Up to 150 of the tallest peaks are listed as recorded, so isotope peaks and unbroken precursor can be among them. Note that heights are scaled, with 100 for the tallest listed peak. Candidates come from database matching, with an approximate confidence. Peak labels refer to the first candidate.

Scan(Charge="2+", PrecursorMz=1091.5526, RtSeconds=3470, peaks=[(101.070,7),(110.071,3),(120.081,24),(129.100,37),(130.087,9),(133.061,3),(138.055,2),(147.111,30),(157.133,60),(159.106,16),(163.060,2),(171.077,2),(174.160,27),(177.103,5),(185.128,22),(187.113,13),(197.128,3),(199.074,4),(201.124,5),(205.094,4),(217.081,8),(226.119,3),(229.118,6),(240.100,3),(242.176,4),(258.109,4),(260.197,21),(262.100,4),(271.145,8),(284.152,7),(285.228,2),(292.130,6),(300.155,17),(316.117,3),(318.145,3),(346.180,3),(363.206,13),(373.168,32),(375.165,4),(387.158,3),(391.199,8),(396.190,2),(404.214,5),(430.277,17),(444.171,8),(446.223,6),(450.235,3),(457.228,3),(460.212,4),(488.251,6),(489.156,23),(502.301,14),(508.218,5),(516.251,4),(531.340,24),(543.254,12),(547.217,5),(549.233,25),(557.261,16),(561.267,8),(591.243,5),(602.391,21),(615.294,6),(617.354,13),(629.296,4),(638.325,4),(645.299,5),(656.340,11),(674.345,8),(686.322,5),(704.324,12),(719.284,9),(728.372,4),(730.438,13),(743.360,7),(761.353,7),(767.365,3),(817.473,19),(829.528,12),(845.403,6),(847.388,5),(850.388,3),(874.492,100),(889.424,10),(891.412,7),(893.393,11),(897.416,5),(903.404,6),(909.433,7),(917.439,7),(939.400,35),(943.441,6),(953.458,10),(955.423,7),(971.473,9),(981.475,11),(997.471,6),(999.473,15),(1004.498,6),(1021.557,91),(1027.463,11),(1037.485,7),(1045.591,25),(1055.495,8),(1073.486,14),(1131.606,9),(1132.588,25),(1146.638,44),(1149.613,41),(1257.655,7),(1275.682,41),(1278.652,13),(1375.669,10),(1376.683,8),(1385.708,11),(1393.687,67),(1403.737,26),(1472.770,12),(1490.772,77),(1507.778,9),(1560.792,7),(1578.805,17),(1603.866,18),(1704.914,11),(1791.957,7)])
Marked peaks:
101.07 → imm(Q)
120.08 → imm(F)
130.09 → y1-17
147.11 → y1
226.12 → b3-18
260.20 → y2
292.13 → int. GFS
363.21 → a4
391.20 → b4
460.21 → b5-18
531.34 → y5
561.27 → b6-18
602.39 → y6
674.35 → b7-18
829.53 → y8
1045.59 → y10
1146.64 → y11
1257.66 → y12-18
1275.68 → y12
1385.71 → y13-18
1403.74 → y13
1472.77 → y14-18
1490.77 → y14
1603.87 → y15
1704.91 → y16
1791.96 → y17
Sequence: SVGFSTLSQETSENLATGILK, probability 0.90
PTMs: none
Monoisotopic mass: 2181.1165 Da
Error: -11.8 ppm
Matched intensity: 28%
Cleavages seen: 13 of 20
Precursor neutral mass: 2181.091 Da
Cleavage: one end was not made by the enzyme

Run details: Digest: trypsin.